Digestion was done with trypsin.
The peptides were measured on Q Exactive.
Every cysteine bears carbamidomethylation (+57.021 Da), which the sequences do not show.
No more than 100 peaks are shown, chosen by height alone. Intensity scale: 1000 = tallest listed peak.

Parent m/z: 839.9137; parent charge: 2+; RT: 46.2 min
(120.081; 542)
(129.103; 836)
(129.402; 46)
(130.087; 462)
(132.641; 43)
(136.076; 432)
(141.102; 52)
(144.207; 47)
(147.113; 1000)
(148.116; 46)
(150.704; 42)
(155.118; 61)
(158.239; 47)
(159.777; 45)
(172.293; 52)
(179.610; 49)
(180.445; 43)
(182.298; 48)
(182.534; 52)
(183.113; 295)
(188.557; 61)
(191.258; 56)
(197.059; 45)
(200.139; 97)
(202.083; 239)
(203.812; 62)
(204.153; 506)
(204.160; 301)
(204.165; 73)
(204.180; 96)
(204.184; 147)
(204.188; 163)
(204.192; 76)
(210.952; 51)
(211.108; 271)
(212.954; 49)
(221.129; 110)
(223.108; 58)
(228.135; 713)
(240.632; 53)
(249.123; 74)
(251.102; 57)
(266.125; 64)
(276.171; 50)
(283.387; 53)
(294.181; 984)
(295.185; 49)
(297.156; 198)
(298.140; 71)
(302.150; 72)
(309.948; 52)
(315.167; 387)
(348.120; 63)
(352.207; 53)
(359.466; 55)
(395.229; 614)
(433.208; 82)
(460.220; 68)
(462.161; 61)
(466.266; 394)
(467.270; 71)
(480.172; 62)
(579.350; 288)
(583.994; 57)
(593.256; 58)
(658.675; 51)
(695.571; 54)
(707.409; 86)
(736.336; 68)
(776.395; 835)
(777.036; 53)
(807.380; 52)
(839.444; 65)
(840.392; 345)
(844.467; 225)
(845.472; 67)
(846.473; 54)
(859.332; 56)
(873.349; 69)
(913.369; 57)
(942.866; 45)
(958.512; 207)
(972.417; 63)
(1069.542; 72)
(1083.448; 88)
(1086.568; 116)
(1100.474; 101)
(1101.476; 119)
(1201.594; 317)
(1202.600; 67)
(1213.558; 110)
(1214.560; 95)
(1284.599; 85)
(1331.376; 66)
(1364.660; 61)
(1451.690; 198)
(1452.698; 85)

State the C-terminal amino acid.
Lysine, K.

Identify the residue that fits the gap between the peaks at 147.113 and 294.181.
A gap of 147.068 fits phenylalanine (F), residue mass 147.068.

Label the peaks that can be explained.
147.113	y1
294.181	y2
395.229	y3
466.266	y4
579.350	y5
707.409	y6
844.467	y7
958.512	y8
1086.568	y9
1201.594	y10
1364.660	y11
1451.690	y12
228.135	b2
315.167	b3
593.256	b5
972.417	b8
1100.474	b9
1213.558	b10
1284.599	b11
129.103	y1-H2O
130.087	y1-NH3
276.171	y2-H2O
1069.542	y9-NH3
211.108	b2-NH3
297.156	b3-H2O
298.140	b3-NH3
460.220	b4-H2O
1083.448	b9-NH3
200.139	a2
202.083	internal NS
221.129	internal TF-CO
223.108	internal SY-CO
249.123	internal TF
251.102	internal SY
266.125	internal HQ
480.172	internal NSYD
120.081	immonium F
136.076	immonium Y
148.116	y1 isotope
295.185	y2 isotope
467.270	y4 isotope
845.472	y7 isotope
846.473	y7 2nd isotope
1101.476	b9 isotope
1202.600	y10 isotope
1214.560	b10 isotope
1452.698	y12 isotope

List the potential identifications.
INSYDQNHQIATFK
Probability: 99%
Other candidates: none

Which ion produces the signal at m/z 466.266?
The ion y4 gives the peak at m/z 466.266; it corresponds to the last 4 residues (ATFK), charge 1+.

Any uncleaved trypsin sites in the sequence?
The peptide contains none.

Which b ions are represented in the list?
b2, b3, b5, b8, b9, b10 and b11.

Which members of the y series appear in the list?
y1, y2, y3, y4, y5, y6, y7, y8, y9, y10, y11 and y12.